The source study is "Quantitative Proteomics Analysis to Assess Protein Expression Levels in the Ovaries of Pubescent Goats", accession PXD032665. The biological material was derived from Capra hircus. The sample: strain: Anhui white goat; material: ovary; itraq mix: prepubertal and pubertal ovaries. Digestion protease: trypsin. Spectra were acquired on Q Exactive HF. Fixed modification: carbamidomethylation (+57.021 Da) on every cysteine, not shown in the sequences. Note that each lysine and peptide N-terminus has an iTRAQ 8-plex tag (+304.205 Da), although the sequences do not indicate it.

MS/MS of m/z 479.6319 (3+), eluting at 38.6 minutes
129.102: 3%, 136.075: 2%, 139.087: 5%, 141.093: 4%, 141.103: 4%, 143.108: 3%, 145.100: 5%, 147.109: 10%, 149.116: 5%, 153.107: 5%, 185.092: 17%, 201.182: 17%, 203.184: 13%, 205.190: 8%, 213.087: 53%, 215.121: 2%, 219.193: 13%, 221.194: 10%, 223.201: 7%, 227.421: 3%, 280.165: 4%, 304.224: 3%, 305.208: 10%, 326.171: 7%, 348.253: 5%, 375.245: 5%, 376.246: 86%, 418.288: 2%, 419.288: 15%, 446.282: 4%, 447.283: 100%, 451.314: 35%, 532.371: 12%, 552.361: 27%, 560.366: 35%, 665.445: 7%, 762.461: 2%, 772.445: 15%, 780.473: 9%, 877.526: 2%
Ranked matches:
#1 AALPDLTK: 99%
Precursor error: -8.4 ppm
Explained intensity: 76%
Bond coverage: 7 of 7
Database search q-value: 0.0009
Labelled peaks: 185.092 internal PD-CO, 213.087 internal PD, 305.208 whole tag, 326.171 internal LPD, 348.253 a1, 376.246 b1, 419.288 a2, 447.283 b2, 451.314 y1, 532.371 a3, 552.361 y2, 560.366 b3, 665.445 y3, 762.461 y4-H2O, 772.445 b5, 780.473 y4, 877.526 y5